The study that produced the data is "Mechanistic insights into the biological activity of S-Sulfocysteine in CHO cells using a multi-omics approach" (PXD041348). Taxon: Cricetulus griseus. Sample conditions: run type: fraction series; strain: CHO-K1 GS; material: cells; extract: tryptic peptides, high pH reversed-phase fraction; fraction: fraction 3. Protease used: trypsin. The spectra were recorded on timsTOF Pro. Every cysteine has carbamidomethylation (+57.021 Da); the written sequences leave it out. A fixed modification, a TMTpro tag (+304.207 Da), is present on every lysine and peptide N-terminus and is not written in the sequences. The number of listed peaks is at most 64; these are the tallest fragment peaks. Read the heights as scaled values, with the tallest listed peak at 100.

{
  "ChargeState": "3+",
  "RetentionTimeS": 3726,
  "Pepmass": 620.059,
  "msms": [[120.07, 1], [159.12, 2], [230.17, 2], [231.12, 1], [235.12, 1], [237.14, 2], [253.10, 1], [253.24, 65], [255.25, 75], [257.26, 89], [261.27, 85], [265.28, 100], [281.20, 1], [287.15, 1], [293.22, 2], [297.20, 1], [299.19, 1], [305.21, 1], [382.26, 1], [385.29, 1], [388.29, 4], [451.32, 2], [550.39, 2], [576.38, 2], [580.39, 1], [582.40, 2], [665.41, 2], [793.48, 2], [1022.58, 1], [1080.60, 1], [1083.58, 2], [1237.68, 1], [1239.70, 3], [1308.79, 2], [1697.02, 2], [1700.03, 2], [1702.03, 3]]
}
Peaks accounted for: 451.32 = y(1)+; 550.39 = y(2)+; 665.41 = y(3)+; 793.48 = y(4)+; 1022.58 = y(6)+; 1308.79 = b(6)+; 305.21 = cleaved tag
Proposed sequence: KVTQQDVK - 0.90
Modified residues: only the fixed ones | Bond coverage: 5 of 7 | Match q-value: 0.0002 | Precursor neutral mass: 1857.155 Da